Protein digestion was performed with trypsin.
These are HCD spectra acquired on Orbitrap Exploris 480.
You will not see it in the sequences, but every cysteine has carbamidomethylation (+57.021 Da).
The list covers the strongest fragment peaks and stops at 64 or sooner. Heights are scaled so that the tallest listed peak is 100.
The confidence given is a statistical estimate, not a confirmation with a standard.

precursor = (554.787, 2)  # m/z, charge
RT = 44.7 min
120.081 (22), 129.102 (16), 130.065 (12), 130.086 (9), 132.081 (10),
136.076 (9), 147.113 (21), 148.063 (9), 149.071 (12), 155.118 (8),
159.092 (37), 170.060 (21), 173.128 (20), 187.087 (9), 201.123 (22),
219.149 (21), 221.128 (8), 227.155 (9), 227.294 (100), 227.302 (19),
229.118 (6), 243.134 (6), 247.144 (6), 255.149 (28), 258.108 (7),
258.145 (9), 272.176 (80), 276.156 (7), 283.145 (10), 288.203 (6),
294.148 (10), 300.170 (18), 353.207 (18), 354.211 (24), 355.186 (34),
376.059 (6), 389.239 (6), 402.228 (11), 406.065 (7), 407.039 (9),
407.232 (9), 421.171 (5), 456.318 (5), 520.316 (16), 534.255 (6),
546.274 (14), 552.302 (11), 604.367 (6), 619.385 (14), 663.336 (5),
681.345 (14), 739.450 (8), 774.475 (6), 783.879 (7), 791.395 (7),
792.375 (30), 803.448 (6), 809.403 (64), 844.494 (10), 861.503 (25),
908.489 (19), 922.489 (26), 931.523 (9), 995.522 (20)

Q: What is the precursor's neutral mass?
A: Neutral mass = 2 × (m/z − 1.00728) = 1107.559 Da.

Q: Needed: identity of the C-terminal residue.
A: Lysine, symbol K.

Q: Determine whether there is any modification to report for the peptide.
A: No, nothing to report.

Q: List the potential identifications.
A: WIQEYLEK [99%]

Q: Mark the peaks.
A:
129.10,y1-18
130.09,y1-17
136.08,Imm-Y
147.11,y1
159.09,Imm-W
258.15,y2-18
272.18,a2
276.16,y2
300.17,b2
389.24,y3
421.17,int(QEY)
534.26,int(IQEY)
546.27,precursor-17^2
552.30,y4
663.34,y5-18
681.35,y5
791.40,y6-18
792.38,y6-17
809.40,y6
922.49,y7

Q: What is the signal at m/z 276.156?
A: The peak at m/z 276.156 comes from y2, that is, the last 2 residues (EK), charge 1+.